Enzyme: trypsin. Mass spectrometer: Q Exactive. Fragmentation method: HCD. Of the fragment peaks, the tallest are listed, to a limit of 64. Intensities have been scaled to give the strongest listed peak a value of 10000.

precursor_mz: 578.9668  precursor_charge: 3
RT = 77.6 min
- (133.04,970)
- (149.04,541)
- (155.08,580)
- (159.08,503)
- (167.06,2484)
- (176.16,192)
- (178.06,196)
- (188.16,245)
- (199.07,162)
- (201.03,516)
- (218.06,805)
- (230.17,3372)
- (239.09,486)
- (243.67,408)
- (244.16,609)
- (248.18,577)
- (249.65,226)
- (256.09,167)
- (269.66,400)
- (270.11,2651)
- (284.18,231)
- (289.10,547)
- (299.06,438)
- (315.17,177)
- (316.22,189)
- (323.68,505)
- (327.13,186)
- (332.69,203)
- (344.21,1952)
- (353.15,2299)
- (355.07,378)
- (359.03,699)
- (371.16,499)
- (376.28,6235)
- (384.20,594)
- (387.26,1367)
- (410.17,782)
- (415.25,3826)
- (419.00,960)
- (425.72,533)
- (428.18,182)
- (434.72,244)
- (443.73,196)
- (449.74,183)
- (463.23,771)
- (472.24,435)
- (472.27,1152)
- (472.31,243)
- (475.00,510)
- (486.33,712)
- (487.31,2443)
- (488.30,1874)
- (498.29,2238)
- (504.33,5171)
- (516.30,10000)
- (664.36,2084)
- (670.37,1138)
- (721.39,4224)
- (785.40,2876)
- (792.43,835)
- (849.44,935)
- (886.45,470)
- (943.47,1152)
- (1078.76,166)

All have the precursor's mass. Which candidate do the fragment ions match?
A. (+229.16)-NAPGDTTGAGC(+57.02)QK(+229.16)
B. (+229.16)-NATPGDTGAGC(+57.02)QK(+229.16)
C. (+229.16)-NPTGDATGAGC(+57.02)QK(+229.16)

B - (+229.16)-NATPGDTGAGC(+57.02)QK(+229.16). The number of matched b and y ions is 12 for A, 14 for B and 11 for C.

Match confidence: very strong, 99%
Interpreted peaks:
376.28 → y1
504.33 → y2
664.36 → y3
332.69 → y3++
721.39 → y4
792.43 → y5
849.44 → y6
344.21 → b1
415.25 → b2
516.30 → b3
670.37 → b5
785.40 → b6
886.45 → b7
943.47 → b8
486.33 → y2-H2O
487.31 → y2-NH3
244.16 → y2-NH3++
498.29 → b3-H2O
316.22 → a1
387.26 → a2
488.30 → a3
155.08 → int(PG)
159.08 → int(TG)
218.06 → int(GC(+57.02))
270.11 → int(PGD)
289.10 → int(C(+57.02)Q)
371.16 → int(TPGD)
428.18 → int(PGDTG)
133.04 → Imm-C(cam)
230.17 → tag ion